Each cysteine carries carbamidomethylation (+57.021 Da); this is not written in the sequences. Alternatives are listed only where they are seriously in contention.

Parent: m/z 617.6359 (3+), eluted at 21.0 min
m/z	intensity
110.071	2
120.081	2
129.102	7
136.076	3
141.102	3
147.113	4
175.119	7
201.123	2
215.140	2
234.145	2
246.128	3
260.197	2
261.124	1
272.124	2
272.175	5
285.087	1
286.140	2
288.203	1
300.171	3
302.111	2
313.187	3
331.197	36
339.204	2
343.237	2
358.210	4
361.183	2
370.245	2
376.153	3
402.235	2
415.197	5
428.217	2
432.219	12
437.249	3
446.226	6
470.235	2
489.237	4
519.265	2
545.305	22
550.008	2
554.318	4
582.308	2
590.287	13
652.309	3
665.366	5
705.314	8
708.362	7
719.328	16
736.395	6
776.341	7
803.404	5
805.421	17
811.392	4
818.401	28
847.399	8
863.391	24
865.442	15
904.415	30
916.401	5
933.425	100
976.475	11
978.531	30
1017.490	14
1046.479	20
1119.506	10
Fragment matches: 136.076 [immonium Y], 175.119 [y1], 361.183 [y3], 415.197 [y4-NH3], 432.219 [y4], 545.305 [y5], 708.362 [y6], 805.421 [y7], 1046.479 [b9]
First choice: KLPYDEGENPYIAADR
Probability: 90%
Modifications: none
Molecular formula: C82H123N21O28
Calculated monoisotopic mass: 1849.8846 Da
Precursor error: +0.7 ppm
Share of listed intensity explained: 17%
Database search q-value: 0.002
Source protein: PFU domain-containing protein (PPAR00522_LOCUS20632, A0A7S0VIL6)
Precursor neutral mass: 1849.886 Da

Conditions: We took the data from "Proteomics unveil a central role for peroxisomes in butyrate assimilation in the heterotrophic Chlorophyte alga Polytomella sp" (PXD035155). The sample under study is from Polytomella sp. SAG 198.80. The sample: strain: SAG 198.80; material: cells; medium: HBP medium with butyrate (1 gC/L); time: exponential growth phase. Digestion was done with trypsin. MS used: Q Exactive HF.